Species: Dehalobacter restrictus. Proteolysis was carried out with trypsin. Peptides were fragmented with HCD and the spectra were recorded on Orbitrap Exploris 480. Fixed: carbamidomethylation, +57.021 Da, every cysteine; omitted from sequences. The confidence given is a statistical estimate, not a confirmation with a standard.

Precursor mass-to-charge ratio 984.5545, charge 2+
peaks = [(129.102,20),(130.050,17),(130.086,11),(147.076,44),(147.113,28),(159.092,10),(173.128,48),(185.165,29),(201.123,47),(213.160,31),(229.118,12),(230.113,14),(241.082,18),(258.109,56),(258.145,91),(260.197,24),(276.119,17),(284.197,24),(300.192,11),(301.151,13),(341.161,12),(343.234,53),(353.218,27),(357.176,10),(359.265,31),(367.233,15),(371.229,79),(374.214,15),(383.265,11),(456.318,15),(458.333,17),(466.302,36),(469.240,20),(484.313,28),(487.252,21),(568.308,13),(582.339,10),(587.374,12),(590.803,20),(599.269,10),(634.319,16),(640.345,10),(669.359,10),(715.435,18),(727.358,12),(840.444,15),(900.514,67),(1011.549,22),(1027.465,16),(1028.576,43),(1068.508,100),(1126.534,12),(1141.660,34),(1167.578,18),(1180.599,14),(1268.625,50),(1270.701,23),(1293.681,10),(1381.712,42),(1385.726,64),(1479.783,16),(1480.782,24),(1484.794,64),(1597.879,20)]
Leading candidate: TVGLIVDELQGQQEVVIK [firm]
Calculated mass: 1967.0939 Da; Protein: Chemotaxis protein CheA (GQ588_11660, A0A857DPU8); Residues whose order the peaks leave open: T1-V2, G11-Q12
Assigned peaks: b3 at 258.145, b4 at 371.229, y8 at 900.514, y13 at 1484.794, y12 at 1385.726, internal QE at 258.109, a4 at 343.234, a2 at 173.128, b2 at 201.123, y9 at 1028.576, b5-H2O at 466.302, y10 at 1141.660, internal IV at 213.160, y3 at 359.265, internal IV-CO at 185.165, y1 at 147.113, b5 at 484.313, b4-H2O at 353.218, internal GLI at 284.197, y2 at 260.197, y11 at 1270.701, y9-NH3 at 1011.549, y1-H2O at 129.102, y14 at 1597.879, y6 at 715.435, y4 at 458.333, a5 at 456.318, internal QE-CO at 230.113, internal EV at 229.118, y5 at 587.374, internal VGLI at 383.265, y1-NH3 at 130.086, internal QEV at 357.176